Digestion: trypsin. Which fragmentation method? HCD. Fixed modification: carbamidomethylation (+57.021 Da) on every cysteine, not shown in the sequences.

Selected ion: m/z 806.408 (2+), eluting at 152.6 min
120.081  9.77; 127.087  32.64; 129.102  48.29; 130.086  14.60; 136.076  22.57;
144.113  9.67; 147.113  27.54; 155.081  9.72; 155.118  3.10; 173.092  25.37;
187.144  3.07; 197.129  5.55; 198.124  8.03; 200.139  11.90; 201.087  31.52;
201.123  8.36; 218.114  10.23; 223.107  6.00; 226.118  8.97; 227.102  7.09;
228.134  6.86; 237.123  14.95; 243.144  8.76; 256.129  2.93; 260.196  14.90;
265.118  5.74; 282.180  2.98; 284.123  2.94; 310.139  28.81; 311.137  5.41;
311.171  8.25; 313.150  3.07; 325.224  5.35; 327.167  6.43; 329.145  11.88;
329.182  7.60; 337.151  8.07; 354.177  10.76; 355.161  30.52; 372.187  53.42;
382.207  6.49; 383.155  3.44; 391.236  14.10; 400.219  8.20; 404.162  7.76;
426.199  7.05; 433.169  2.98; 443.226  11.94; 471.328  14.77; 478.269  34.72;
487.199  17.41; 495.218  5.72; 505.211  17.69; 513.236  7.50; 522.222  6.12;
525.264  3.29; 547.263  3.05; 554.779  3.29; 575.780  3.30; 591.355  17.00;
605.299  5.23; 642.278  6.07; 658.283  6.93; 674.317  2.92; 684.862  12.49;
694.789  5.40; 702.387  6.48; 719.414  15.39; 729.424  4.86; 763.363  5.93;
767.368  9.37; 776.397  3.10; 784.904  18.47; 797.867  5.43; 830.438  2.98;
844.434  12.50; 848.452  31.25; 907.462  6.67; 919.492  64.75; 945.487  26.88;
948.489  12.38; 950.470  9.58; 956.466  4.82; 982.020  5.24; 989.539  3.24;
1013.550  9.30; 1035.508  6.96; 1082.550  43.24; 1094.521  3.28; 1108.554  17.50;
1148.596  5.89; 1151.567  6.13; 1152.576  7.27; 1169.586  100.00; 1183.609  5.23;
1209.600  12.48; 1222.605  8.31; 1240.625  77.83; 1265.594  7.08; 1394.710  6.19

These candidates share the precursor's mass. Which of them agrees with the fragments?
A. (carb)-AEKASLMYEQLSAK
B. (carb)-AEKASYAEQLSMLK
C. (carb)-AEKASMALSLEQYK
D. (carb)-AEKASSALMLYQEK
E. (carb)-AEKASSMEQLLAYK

Which one? B, (carb)-AEKASYAEQLSMLK. b and y ions matched in the spectrum: 7 for A, 14 for B, 7 for C, 7 for D and 7 for E.

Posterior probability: 0.95
Fragment ions:
147.11  y(1)
260.20  y(2)
391.24  y(3)
478.27  y(4)
591.36  y(5)
719.41  y(6)
848.45  y(7)
919.49  y(8)
1082.55  y(9)
1169.59  y(10)
1240.63  y(11)
684.86  y(12)++
372.19  b(3)
443.23  b(4)
129.10  y(1)-H2O
130.09  y(1)-NH3
702.39  y(6)-NH3
830.44  y(7)-H2O
1151.57  y(10)-H2O
1222.61  y(11)-H2O
354.18  b(3)-H2O
355.16  b(3)-NH3
426.20  b(4)-NH3
513.24  b(5)-NH3
173.09  internal AE-CO
200.14  internal KA
201.09  internal AE
201.12  internal LS
311.14  internal AEQ-H2O
311.17  internal EKA-H2O
329.15  internal AEQ
329.18  internal EKA
136.08  imm(Y)
1152.58  y(10)-H2O 13C